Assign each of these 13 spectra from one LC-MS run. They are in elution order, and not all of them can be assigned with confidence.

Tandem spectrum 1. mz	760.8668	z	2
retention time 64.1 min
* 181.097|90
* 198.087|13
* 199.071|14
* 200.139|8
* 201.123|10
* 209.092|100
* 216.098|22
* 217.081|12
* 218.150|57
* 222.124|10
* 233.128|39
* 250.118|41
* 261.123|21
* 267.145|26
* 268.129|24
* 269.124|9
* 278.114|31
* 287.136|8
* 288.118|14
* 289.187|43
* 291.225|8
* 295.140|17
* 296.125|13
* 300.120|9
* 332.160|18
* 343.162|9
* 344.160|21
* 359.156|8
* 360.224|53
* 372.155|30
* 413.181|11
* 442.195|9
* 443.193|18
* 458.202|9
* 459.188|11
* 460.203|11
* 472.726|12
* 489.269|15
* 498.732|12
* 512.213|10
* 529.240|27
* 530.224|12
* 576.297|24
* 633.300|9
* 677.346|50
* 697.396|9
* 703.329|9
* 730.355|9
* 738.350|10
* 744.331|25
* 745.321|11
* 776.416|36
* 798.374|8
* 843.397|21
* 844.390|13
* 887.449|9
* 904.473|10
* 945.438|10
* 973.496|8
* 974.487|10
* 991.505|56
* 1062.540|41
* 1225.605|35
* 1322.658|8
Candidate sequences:
* N(-nh3)TPYASQVTSEAAAK [low]
Annotation: int. SQ-H2O (198.087) | b2 (199.071) | y2-H2O (200.139) | y2-NH3 (201.123) | int. SQ (216.098) | int. SE (217.081) | y2 (218.150) | int. PY-CO (233.128) | int. PY (261.123) | a3 (268.129) | int. ASQ-H2O (269.124) | b3-H2O (278.114) | int. ASQ (287.136) | int. SEA (288.118) | y3 (289.187) | b3 (296.125) | int. PYA (332.160) | int. EAAA (343.162) | int. SEAA (359.156) | y4 (360.224) | b4 (459.188) | y5 (489.269) | b5-H2O (512.213) | b5 (530.224) | y6 (576.297) | y7 (677.346) | b7 (745.321) | y8 (776.416) | b8 (844.390) | y9-NH3 (887.449) | y9 (904.473) | b9 (945.438) | y10-H2O (973.496) | y10-NH3 (974.487) | y10 (991.505) | y11 (1062.540) | y12 (1225.605) | y13 (1322.658)

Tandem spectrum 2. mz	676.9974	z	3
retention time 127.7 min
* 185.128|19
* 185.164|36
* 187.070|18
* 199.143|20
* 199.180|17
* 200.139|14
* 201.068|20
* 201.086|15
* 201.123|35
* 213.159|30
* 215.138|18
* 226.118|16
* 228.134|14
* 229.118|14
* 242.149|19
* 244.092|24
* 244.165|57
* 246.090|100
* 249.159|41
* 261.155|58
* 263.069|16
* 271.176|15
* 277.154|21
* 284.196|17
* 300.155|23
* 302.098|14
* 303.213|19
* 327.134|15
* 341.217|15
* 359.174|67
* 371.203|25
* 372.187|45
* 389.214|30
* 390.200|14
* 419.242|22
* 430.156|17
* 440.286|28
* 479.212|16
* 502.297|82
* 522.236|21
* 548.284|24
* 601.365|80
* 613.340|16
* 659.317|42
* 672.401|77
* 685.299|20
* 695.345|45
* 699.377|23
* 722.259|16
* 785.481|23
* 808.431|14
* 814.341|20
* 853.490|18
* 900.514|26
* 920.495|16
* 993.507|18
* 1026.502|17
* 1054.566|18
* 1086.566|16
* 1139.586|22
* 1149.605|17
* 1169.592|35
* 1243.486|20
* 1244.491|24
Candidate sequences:
* MNIYYEQDADLAVLQNK isolated at M+1 [high]
Annotation: b2 (246.090) | y2 (261.155) | int. LAV (284.196) | int. ADL (300.155) | int. DAD (302.098) | int. VLQ (341.217) | b3 (359.174) | y3-H2O (371.203) | y3-NH3 (372.187) | y3 (389.214) | int. QDAD (430.156) | y4 (502.297) | b4 (522.236) | y5 (601.365) | y6 (672.401) | b5 (685.299) | y7 (785.481) | b6 (814.341) | y8 (900.514) | y10 (1086.566) | b10 (1243.486) | b10 M+1 (1244.491)

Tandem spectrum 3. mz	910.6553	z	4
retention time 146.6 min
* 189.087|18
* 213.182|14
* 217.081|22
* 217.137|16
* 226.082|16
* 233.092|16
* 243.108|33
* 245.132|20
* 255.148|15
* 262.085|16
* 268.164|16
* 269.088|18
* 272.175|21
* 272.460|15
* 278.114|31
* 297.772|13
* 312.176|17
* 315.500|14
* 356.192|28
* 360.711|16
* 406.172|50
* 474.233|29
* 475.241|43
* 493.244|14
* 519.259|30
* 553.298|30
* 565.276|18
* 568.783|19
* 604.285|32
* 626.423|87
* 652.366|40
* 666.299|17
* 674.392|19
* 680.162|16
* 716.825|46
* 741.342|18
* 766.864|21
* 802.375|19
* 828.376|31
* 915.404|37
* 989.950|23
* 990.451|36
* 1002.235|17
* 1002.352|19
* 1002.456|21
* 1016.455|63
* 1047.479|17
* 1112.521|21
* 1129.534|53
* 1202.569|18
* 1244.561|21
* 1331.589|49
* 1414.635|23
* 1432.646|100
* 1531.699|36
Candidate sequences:
* YNQLYWLSEGEYN(deam)GNEFVTSDLTSSHEYHR [medium]
* YNQLYWLSEGEYNGN(deam)EFVTSDLTSSHEYHR [very low]
Annotation for the first candidate: int. TS (189.087) | int. SE (217.081) | int. NQ (243.108) | b2 (278.114) | y2 (312.176) | int. NQL (356.192) | b3 (406.172) | y3 (475.241) | b4 (519.259) | y9++ (565.276) | y4 (604.285) | y11++ (666.299) | y12++ (716.825) | y5 (741.342) | y6 (828.376) | y7 (915.404) | y17++ (989.950) | y17++ M+1 (990.451) | y8 (1016.455) | y18++ (1047.479) | y9-NH3 (1112.521) | y9 (1129.534) | y10 (1244.561) | y11 (1331.589) | y12-H2O (1414.635) | y12 (1432.646) | y13 (1531.699)

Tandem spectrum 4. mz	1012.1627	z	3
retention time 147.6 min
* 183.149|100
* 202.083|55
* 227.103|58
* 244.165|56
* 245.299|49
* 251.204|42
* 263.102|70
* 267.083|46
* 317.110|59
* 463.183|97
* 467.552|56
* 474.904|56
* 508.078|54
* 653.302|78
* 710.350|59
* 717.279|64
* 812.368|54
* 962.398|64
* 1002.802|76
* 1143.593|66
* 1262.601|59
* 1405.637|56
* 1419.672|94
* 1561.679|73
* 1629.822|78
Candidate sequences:
* FDEAIKEATGNEVPLPETMEEIMSKPK isolated at M+1 [low]
* FDEAIKEATGN(deam)EVPLPETMEEIMSKPK [very low]
Deamidation and a 13C precursor both add about 1 Da.
Annotation for the first candidate: y2 (244.165) | b2 (263.102) | b4 (463.183) | b12++ (653.302) | y12++ (710.350) | int. PETMEE (717.279) | y12 (1419.672) | y14 (1629.822)

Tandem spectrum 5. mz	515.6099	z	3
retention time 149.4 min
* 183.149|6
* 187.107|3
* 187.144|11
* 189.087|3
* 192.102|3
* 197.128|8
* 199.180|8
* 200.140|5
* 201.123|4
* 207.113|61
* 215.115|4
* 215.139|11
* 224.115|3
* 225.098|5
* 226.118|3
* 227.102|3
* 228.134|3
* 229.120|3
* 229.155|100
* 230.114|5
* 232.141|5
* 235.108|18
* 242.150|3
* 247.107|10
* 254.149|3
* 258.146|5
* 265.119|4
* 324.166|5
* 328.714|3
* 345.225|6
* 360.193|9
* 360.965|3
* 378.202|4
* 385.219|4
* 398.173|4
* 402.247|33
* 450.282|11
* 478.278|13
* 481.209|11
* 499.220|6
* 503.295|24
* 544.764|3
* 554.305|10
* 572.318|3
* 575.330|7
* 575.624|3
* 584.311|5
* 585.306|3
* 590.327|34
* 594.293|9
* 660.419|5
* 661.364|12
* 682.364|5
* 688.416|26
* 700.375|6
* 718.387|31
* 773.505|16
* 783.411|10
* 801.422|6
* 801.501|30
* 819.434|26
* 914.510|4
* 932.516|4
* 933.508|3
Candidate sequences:
* SFYTLITGASTGIGR isolated at M+1 [high]
Annotation: int. TL-CO (187.144) | int. ST (189.087) | int. TL-H2O (197.128) | a2 (207.113) | y2-NH3 (215.115) | int. TL (215.139) | int. GIG (228.134) | int. TGA (230.114) | y2 (232.141) | b2 (235.108) | int. YT-H2O (247.107) | int. YT (265.119) | y3 (345.225) | int. YTL-H2O (360.193) | int. YTL (378.202) | y4-NH3 (385.219) | b3 (398.173) | y4 (402.247) | b4-H2O (481.209) | b4 (499.220) | y5 (503.295) | y6-H2O (572.318) | y6 (590.327) | b5-H2O (594.293) | y7 (661.364) | y8-H2O (700.375) | y8 (718.387) | y9-H2O (801.422) | y9 (819.434) | y10-H2O (914.510) | y10 (932.516)

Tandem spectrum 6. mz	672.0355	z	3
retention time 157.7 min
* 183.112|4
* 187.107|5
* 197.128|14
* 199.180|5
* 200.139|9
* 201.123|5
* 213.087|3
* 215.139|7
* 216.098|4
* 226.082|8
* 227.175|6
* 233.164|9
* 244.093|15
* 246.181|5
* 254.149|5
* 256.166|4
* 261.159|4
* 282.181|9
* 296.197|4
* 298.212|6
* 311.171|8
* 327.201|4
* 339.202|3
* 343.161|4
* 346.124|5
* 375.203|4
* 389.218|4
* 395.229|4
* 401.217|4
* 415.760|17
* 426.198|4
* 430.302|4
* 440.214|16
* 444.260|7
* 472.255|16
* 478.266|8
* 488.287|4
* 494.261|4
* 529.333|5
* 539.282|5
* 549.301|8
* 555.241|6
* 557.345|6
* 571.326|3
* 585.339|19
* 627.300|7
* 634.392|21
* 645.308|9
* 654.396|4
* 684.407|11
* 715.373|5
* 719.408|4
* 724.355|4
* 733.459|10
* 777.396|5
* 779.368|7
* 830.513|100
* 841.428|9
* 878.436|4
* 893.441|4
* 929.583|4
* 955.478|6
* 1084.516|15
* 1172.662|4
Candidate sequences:
* VSLTEDPVNEVPVGFAIVK isolated at M+1 [high]
Annotation: int. SL-H2O (183.112) | b2 (187.107) | int. PV (197.128) | int. SL (201.123) | int. DP (213.087) | int. LT (215.139) | int. NE-CO (216.098) | int. NE-H2O (226.082) | int. NE (244.093) | y2 (246.181) | int. PVG (254.149) | b3-H2O (282.181) | int. VPV (296.197) | int. PVN (311.171) | int. VNE (343.161) | int. TED (346.124) | int. VGFA (375.203) | int. GFAI (389.218) | int. PVGF (401.217) | y8++ (415.760) | int. DPVN (426.198) | y4 (430.302) | int. PVNE (440.214) | int. PVGFA (472.255) | int. PVNEV (539.282) | int. PVGFAI (585.339) | b6-H2O (627.300) | y6 (634.392) | b6 (645.308) | b7-H2O (724.355) | y7 (733.459) | y8 (830.513) | b8 (841.428) | y9 (929.583) | b9 (955.478) | b10 (1084.516) | y11 (1172.662)

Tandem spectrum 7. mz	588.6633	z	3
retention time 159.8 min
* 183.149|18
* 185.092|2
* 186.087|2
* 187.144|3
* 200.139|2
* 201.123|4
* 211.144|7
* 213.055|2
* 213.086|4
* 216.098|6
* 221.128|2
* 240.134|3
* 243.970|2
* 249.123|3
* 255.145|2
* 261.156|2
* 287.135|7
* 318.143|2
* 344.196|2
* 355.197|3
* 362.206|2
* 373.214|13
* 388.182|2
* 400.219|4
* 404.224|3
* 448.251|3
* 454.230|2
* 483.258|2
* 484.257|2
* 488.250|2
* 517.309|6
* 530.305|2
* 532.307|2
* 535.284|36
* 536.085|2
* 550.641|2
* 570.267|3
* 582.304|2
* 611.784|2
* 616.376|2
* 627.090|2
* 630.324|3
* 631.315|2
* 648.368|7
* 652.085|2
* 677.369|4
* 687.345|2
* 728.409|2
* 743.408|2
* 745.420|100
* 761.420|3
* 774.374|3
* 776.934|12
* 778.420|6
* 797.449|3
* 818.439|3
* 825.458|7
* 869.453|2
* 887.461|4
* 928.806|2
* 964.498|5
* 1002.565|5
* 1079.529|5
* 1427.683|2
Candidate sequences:
* TNAITFLGSIPISSSVR isolated at M+1 [high]
Annotation: int. IP-CO (183.149) | int. NA (186.087) | int. SI (201.123) | int. IP (211.144) | b2 (216.098) | int. TF-CO (221.128) | int. TF (249.123) | b3 (287.135) | y3-NH3 (344.196) | int. GSIP (355.197) | int. ITF (362.206) | y7++ (373.214) | b4 (400.219) | y4 (448.251) | b5-H2O (483.258) | y5 (535.284) | b6-H2O (630.324) | y6 (648.368) | b7-H2O (743.408) | y7 (745.420) | b7 (761.420) | b8 (818.439) | b9-H2O (887.461) | y10 (1002.565)

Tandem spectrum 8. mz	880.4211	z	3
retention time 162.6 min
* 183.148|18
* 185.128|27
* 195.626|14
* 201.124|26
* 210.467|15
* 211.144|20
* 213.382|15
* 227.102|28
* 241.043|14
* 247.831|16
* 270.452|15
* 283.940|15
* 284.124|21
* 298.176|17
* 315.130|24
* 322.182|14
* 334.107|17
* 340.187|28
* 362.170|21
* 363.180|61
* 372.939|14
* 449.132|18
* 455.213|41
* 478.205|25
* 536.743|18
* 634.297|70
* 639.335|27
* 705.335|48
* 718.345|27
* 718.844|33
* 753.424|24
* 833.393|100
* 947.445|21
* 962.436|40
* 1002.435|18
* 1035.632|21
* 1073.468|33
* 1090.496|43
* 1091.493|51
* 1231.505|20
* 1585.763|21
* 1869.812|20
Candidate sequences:
* IPELDALTM(ox)SYNAIQEGAAGVDMGR isolated at M+1 [fairly high]
Annotation: a2 (183.148) | int. AL (185.128) | b2 (211.144) | int. PE (227.102) | int. QEG (315.130) | b3 (340.187) | y3 (363.180) | int. PELD (455.213) | y4 (478.205) | y11-H2O++ (536.743) | y6 (634.297) | b6 (639.335) | y7 (705.335) | y9 (833.393) | y10 (962.436) | y11-NH3 (1073.468) | y11 (1090.496) | y11 M+1 (1091.493) | y18-NH3 (1869.812)

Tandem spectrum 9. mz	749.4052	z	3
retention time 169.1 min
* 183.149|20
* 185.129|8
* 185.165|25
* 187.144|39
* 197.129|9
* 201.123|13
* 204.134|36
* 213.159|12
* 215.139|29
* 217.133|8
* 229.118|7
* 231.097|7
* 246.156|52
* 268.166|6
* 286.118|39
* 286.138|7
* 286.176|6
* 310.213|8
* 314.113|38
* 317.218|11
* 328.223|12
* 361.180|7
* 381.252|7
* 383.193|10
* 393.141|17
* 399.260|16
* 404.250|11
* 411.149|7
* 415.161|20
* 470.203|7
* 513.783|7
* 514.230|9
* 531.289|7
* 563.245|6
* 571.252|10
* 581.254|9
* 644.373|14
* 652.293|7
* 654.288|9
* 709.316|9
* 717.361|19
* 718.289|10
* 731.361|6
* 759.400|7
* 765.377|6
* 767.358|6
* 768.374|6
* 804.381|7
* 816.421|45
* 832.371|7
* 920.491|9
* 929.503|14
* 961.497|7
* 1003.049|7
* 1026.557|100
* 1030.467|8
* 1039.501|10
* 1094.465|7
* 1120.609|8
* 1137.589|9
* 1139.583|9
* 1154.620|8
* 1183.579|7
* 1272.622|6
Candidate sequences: unidentified

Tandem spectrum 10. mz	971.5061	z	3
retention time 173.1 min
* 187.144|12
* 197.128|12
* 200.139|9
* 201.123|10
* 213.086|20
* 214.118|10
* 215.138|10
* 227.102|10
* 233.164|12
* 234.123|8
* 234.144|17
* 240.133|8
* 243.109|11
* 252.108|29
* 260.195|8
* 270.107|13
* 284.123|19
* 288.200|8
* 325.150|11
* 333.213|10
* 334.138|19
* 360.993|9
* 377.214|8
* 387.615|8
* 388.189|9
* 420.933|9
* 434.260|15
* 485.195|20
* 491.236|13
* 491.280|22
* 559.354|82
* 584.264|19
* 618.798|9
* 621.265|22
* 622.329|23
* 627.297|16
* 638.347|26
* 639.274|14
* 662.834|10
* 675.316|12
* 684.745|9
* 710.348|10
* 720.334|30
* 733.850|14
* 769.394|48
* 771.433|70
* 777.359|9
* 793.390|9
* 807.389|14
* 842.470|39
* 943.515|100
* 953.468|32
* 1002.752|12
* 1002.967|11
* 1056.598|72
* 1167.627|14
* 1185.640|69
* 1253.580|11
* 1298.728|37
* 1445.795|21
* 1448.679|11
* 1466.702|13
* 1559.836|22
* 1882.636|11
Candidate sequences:
* HNKELFPDGTNVNFLEITAPDALSIR isolated at M+1 [high]
Annotation: int. IT-CO (187.144) | int. IT-H2O (197.128) | int. LS (201.123) | int. PD (213.086) | int. NV (214.118) | int. IT (215.138) | b2 (252.108) | int. PDG (270.107) | int. APD (284.123) | y2 (288.200) | y7-H2O++ (377.214) | int. PDGTN (485.195) | b8++ (491.236) | y5 (559.354) | int. PDGTNV (584.264) | b5 (622.329) | b11++ (627.297) | b13++ (733.850) | b6 (769.394) | y7 (771.433) | b14++ (807.389) | y8 (842.470) | y9 (943.515) | y10 (1056.598) | y11-H2O (1167.627) | y11 (1185.640) | b11 (1253.580) | y12 (1298.728) | y13 (1445.795) | b13-H2O (1448.679) | b13 (1466.702) | y14 (1559.836)

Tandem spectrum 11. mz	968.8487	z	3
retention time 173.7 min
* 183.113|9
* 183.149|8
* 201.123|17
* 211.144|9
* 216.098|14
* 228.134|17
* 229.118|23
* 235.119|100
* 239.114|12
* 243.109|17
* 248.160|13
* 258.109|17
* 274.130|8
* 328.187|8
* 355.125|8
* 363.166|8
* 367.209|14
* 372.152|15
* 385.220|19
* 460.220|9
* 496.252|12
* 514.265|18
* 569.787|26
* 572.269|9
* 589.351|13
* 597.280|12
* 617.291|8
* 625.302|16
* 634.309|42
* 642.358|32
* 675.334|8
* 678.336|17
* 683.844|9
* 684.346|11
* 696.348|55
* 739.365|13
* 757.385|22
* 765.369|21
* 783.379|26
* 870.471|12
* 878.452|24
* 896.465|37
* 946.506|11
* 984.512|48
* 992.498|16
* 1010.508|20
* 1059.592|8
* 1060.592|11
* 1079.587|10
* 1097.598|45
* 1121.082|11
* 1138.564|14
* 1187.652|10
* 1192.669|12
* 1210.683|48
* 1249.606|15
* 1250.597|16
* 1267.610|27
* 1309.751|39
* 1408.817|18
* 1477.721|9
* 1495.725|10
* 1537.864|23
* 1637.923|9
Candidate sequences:
* HPSQFVSLNQEVEVVILNIDKEHTK isolated at M+1 [high]
Annotation: int. SL-H2O (183.113) | int. SL (201.123) | int. SQ (216.098) | int. LN (228.134) | int. EV (229.118) | b2 (235.119) | int. HT (239.114) | int. NQ (243.109) | y2 (248.160) | int. QE (258.109) | int. VEV (328.187) | int. SQF (363.166) | y3-H2O (367.209) | int. NQE (372.152) | y3 (385.220) | int. PSQF (460.220) | y4-H2O (496.252) | y4 (514.265) | b10++ (569.787) | b5 (597.280) | b11-H2O++ (625.302) | b11++ (634.309) | y5 (642.358) | b12-NH3++ (675.334) | b6-H2O (678.336) | b12++ (683.844) | b12++ M+1 (684.346) | b6 (696.348) | y6 (757.385) | b7-H2O (765.369) | b7 (783.379) | y7 (870.471) | b8-H2O (878.452) | b8 (896.465) | y8 (984.512) | b9-H2O (992.498) | b9 (1010.508) | y9-H2O (1079.587) | y9 (1097.598) | b10 (1138.564) | y10-H2O (1192.669) | y10 (1210.683) | b11-H2O (1249.606) | b11 (1267.610) | y11 (1309.751) | y12 (1408.817) | b13-H2O (1477.721) | b13 (1495.725) | y13 (1537.864)

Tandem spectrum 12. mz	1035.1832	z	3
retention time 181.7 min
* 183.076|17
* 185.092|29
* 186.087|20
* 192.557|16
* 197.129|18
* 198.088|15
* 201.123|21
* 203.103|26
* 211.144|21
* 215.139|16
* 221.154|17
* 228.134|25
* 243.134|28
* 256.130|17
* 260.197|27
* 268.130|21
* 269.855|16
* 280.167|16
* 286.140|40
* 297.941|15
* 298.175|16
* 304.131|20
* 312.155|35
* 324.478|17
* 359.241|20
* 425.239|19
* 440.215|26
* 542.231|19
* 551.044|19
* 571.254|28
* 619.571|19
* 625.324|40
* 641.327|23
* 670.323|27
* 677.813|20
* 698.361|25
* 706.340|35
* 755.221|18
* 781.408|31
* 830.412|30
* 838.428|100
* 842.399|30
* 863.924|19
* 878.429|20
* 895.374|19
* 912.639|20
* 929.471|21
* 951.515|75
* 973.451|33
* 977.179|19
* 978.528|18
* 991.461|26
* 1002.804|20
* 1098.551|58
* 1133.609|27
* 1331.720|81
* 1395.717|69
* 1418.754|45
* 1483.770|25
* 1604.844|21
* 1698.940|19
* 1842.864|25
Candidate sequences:
* TTTTAMVATMLLEAGQSPTVM(ox)IGGVSDYLK isolated at M+1 [fairly high]
Annotation: b2-H2O (185.092) | b2 (203.103) | int. IGG (228.134) | y2 (260.197) | int. PTV-H2O (280.167) | b3-H2O (286.140) | int. PTV (298.175) | int. TAM (304.131) | y5 (625.324) | y12-NH3++ (641.327) | y13++ (698.361) | b7 (706.340) | y7 (781.408) | y8 (838.428) | b9 (878.429) | y9 (951.515) | b10-H2O (991.461) | y10 (1098.551) | y13-CH4SO (1331.720) | y13 (1395.717) | y14-CH4SO (1418.754)

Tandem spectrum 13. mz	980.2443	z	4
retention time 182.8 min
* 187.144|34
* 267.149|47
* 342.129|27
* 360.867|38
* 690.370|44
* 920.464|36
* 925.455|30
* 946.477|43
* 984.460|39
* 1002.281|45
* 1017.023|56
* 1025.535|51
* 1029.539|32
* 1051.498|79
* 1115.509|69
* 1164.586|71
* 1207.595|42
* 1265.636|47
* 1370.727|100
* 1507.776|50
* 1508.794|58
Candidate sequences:
* IYGDRPDLVLVEHPDEALKGADALTIMTEWM(ox)VFR isolated at M+1 [low]
* IYGDRPDLVLVEHPDEALKGADALTIMTEW(ox)MVFR isolated at M+1 [very low]
The peaks do not settle the modification site.
Annotation for the first candidate: int. PDE (342.129) | y18+++ (690.370) | y7-CH4SO (920.464) | y7 (984.460) | b18++ (1017.023) | b9 (1029.539) | y8 (1115.509) | y9-CH4SO (1164.586) | y10-CH4SO (1265.636) | b12 (1370.727) | b13 (1507.776) | b28-H2O++ (1508.794)

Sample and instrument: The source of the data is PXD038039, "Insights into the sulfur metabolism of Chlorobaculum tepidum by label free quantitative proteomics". This sample is of Chlorobaculum tepidum TLS origin. Recorded for this sample: material: whole cell lysate; time: 20 hours post incubation. The proteins had been digested by trypsin. How were the ions fragmented? By HCD.